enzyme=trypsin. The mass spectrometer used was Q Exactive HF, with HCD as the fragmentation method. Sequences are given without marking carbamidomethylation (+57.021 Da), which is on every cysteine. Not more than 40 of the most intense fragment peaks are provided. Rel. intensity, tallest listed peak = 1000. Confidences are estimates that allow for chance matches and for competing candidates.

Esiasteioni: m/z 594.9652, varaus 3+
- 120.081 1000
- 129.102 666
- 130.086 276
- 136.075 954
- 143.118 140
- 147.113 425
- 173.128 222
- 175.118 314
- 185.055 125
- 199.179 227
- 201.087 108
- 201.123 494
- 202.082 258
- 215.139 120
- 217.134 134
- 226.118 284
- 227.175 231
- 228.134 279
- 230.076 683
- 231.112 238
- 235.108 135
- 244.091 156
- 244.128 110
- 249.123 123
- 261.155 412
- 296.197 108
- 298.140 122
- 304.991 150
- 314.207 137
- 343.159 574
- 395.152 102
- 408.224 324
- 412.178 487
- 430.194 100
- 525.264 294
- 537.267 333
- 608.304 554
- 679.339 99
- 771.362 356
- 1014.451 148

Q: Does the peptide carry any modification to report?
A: None to report.

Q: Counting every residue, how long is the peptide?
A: It has 15 residues.

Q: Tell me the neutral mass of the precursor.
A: 1781.874 Da, the result of (m/z minus 1.00728) times 3.

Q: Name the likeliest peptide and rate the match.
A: NDISLILNEYAEFNK - very high

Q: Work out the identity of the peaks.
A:
- 147.113: y1+
- 261.155: y2+
- 408.224: y3+
- 537.267: y4+
- 608.304: y5+
- 771.362: y6+
- 1014.451: y8+
- 230.076: b2+
- 343.159: b3+
- 430.194: b4+
- 129.102: y1-H2O+
- 130.086: y1-NH3+
- 244.128: y2-NH3+
- 412.178: b4-H2O+
- 525.264: b5-H2O+
- 202.082: a2+
- 173.128: internal-IS-CO
- 199.179: internal-LI-CO
- 201.087: internal-AE
- 201.123: internal-IS
- 227.175: internal-LI
- 228.134: internal-LN
- 235.108: internal-YA
- 244.091: internal-NE
- 296.197: internal-ISL-H2O
- 314.207: internal-ISL
- 120.081: imm(F)
- 136.075: imm(Y)